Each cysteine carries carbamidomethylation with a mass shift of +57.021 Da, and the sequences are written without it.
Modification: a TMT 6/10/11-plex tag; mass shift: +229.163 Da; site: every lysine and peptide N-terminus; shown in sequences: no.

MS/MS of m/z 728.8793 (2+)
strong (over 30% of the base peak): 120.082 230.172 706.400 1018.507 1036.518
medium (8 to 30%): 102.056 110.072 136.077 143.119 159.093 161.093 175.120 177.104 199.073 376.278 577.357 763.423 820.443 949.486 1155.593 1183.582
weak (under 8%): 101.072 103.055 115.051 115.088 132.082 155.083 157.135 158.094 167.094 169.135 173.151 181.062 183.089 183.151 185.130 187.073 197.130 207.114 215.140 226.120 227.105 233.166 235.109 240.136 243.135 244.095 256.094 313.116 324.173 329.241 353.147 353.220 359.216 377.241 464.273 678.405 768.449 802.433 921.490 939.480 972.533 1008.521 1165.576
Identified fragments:
- 161.093: y2
- 377.241: b1
- 464.273: b2
- 577.357: b3
- 706.400: b4
- 763.423: b5
- 820.443: b6
- 949.486: b7
- 1036.518: b8
- 1183.582: b9
- 802.433: b6-H2O
- 1018.507: b8-H2O
- 1165.576: b9-H2O
- 678.405: a4
- 921.490: a7
- 1008.521: a8
- 1155.593: a9
- 115.051: int GG
- 157.135: int IA-CO
- 185.130: int IA
- 187.073: int EG
- 207.114: int SF-CO
- 215.140: int LE-CO
- 235.109: int SF
- 243.135: int LE
- 244.095: int EGG
- 102.056: Imm-E
- 120.082: Imm-F
- 230.172: tag ion
Peptide matches: {"FSLEGGESFIAA": "99%"}
PTMs: only the fixed ones
Error: -0.6 ppm
Matched intensity: 68%
Backbone bonds with an ion: 10 of 11
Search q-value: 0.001
Source protein: 2-oxoglutarate dehydrogenase E1 component (odhA, Q59106)
Peptide ends: one end was not made by the enzyme
Stretches of unproven order: none

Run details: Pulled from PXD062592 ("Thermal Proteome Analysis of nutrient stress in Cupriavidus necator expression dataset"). The analysed material came from Cupriavidus necator H16. Experimental condition: strain: H16; material: cells. Enzyme used for proteolysis: trypsin. Mass spectrometer used: Q Exactive. Charge deconvolution was applied to those fragments whose charge was readable.